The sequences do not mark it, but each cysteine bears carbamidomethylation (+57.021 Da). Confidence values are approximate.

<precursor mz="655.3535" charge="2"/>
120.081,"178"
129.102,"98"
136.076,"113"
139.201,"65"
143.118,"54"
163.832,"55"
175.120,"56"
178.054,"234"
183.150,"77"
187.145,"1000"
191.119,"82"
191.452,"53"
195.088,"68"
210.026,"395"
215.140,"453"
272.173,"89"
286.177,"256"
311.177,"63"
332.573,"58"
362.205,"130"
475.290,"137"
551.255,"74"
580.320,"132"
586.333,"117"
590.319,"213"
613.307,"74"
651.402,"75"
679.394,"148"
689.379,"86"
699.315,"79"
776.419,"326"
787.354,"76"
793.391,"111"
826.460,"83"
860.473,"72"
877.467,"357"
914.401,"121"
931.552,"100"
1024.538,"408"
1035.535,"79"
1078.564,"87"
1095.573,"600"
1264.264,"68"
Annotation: [(362.205, "y3"), (475.290, "y4"), (590.319, "y5"), (776.419, "y7"), (877.467, "y8"), (1024.538, "y9"), (1095.573, "y10"), (215.140, "b2"), (286.177, "b3"), (129.102, "y1-H2O"), (187.145, "a2"), (120.081, "immonium F")]
Best match: TLAFTSVDLTNK (0.99)
Formula: C58H96N14O20
Monoisotopic mass: 1308.6925 Da
Precursor error: -0.1 ppm
Bonds covered: 7 of 11
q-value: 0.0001
From protein: Acyl-coenzyme A thioesterase 13 (ACOT13, Q9NPJ3)
Position in protein: 112-123
Species: Homo sapiens
Residues whose order the peaks leave open: T1-L2, S6-V7, T10-K12

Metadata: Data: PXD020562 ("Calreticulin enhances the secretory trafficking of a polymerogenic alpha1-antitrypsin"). The analysed material came from Homo sapiens. The enzyme used for digestion was trypsin. The data were collected using HCD fragmentation.